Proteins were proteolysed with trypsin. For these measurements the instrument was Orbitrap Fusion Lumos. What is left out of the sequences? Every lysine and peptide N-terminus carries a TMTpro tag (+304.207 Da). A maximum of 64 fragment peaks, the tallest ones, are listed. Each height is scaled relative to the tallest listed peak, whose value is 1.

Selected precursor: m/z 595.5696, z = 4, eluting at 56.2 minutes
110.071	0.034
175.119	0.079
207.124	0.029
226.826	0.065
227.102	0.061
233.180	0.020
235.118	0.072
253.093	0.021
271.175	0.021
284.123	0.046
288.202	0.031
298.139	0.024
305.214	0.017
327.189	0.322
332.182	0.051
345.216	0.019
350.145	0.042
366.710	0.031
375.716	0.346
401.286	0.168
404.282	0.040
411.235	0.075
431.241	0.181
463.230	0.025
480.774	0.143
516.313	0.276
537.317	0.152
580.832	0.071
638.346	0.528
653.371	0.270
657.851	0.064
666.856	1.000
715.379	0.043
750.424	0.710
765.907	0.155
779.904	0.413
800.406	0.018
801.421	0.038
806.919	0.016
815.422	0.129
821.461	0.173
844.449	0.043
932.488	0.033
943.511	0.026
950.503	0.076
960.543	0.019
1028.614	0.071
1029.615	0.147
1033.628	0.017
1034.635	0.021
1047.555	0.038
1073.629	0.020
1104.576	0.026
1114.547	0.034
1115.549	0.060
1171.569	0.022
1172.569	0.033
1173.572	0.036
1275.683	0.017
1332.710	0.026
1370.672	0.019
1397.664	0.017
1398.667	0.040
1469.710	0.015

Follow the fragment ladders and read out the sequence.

At charge 4+, a precursor m/z of 595.5696 gives a neutral mass of 2378.249 Da.

y fragments, read from the C-terminus, starting with one water and one proton (19.018):
y1 175.119: +156.101 = R
y2 288.202: +113.083 = L/I
y3 401.286: +113.084 = L/I
y4 516.313: +115.027 = D
y5 653.371: +137.058 = H
y6 750.424: +97.053 = P
y7 821.461: +71.037 = A
y8 950.503: +129.042 = E
y9 1047.555: +97.052 = P
y10 1104.576: +57.021 = G
Gap from the last y ion to MH+: 1274.68 = a stretch of undetermined residues

b ions: N-terminus first, starting mass one proton (1.007):
b1 404.282: +403.275 = V with the terminal +304.21
b ion 960.543: +556.261 = a stretch of undetermined residues
b ion 1073.629: +113.086 = L/I
b ion 1275.683: +202.054 = a gap consistent with D + S
b ion 1332.710: +57.027 = G

Together the steps give V[556.261]L[202.054]GPEAPHDLLR, with each open stretch written as its mass. L is written for L/I.

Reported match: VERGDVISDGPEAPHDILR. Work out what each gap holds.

556.261 = ERGDV (calculated 556.261)
202.054 = SD (calculated 202.059)
Calculated mass 2378.251 Da; observed 2378.249 Da.

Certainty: very high
Peak assignments: 175.119 = y1, 288.202 = y2, 401.286 = y3, 516.313 = y4, 653.371 = y5, 327.189 = y5++, 750.424 = y6, 375.716 = y6++, 821.461 = y7, 411.235 = y7++, 950.503 = y8, 1047.555 = y9, 1104.576 = y10, 404.282 = b1, 345.216 = b3++, 431.241 = b5++, 960.543 = b6, 480.774 = b6++, 1073.629 = b7, 537.317 = b7++, 580.832 = b8++, 1275.683 = b9, 638.346 = b9++, 1332.710 = b10, 666.856 = b10++, 715.379 = b11++, 779.904 = b12++, 815.422 = b13++, 271.175 = y2-NH3, 366.710 = y6-H2O++, 844.449 = b5-NH3, 943.511 = b6-NH3, 657.851 = b10-H2O++, 207.124 = internal PH-CO, 227.102 = internal PE, 235.118 = internal PH, 253.093 = internal HD, 284.123 = internal GPE, 298.139 = internal PEA, 350.145 = internal PHD, 463.230 = internal PHDI, 110.071 = Imm-H, 305.214 = whole tag